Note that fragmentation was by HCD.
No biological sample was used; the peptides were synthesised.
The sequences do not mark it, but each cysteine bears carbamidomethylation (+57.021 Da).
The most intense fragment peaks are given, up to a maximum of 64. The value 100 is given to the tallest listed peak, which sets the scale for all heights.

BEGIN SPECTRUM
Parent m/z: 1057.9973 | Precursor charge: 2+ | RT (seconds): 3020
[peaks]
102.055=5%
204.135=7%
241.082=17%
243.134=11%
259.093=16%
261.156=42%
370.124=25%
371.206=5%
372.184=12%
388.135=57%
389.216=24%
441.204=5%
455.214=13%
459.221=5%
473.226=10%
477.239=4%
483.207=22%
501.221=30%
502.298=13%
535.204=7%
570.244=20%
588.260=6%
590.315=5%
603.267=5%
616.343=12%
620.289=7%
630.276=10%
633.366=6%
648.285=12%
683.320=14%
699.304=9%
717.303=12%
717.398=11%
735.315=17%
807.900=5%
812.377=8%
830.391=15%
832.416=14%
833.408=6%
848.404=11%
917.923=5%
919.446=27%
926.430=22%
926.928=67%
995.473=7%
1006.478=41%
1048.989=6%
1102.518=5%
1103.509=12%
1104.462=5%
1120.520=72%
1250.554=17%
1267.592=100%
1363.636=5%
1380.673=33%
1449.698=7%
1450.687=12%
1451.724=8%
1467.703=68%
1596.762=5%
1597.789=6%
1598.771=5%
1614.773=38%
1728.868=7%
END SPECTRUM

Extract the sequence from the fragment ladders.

The 2+ precursor ion, m/z 1057.9973, has neutral mass 2113.980 Da.

The y ions, taken from the C-terminus, build up from water plus a proton (19.018):
y2 204.135: +185.117 = a gap consistent with G + K
y3 261.156: +57.021 = G
y4 389.216: +128.060 = Q
y5 502.298: +113.082 = L/I
y6 616.343: +114.045 = N
y7 717.398: +101.055 = T
y8 832.416: +115.018 = D
y9 919.446: +87.030 = S
y10 1006.478: +87.032 = S
y11 1120.520: +114.042 = N
y12 1267.592: +147.072 = F
y13 1380.673: +113.081 = L/I
y14 1467.703: +87.030 = S
y15 1614.773: +147.070 = F
From the final y ion to the full peptide (MH+): 500.21 = a gap that this step does not resolve

b series, N-terminal end first, starting from the mass of a proton (1.007):
b2 259.093: +258.086 = tentatively E + E
b3 388.135: +129.042 = E
b4 501.221: +113.086 = L/I
b5 648.285: +147.064 = F
b6 735.315: +87.030 = S
b7 848.404: +113.089 = L/I
b8 995.473: +147.069 = F

Reading, N- to C-terminus: [gap 258.086]ELFSLFNSSDTNLQG[gap 185.117] (unresolved stretches are given as masses). L stands for leucine or isoleucine, which have the same mass.

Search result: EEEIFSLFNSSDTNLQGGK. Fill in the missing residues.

258.086: EE, 258.085 by calculation
185.117: GK, 185.116 by calculation
Peptide mass: 2113.980 Da (calculated).

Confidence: 99%
Assigned peaks: 204.135 [y2] | 261.156 [y3] | 389.216 [y4] | 502.298 [y5] | 616.343 [y6] | 717.398 [y7] | 832.416 [y8] | 919.446 [y9] | 1006.478 [y10] | 1120.520 [y11] | 1267.592 [y12] | 1380.673 [y13] | 1467.703 [y14] | 1614.773 [y15] | 807.900 [y15 2+] | 259.093 [b2] | 388.135 [b3] | 501.221 [b4] | 648.285 [b5] | 735.315 [b6] | 848.404 [b7] | 995.473 [b8] | 371.206 [y4-H2O] | 372.184 [y4-NH3] | 1102.518 [y11-H2O] | 1103.509 [y11-NH3] | 1250.554 [y12-NH3] | 1363.636 [y13-NH3] | 1449.698 [y14-H2O] | 1450.687 [y14-NH3] | 1596.762 [y15-H2O] | 241.082 [b2-H2O] | 370.124 [b3-H2O] | 483.207 [b4-H2O] | 630.276 [b5-H2O] | 717.303 [b6-H2O] | 830.391 [b7-H2O] | 102.055 [a1] | 473.226 [a4] | 620.289 [a5] | 1048.989 [p-H2O 2+] | 243.134 [internal-EI]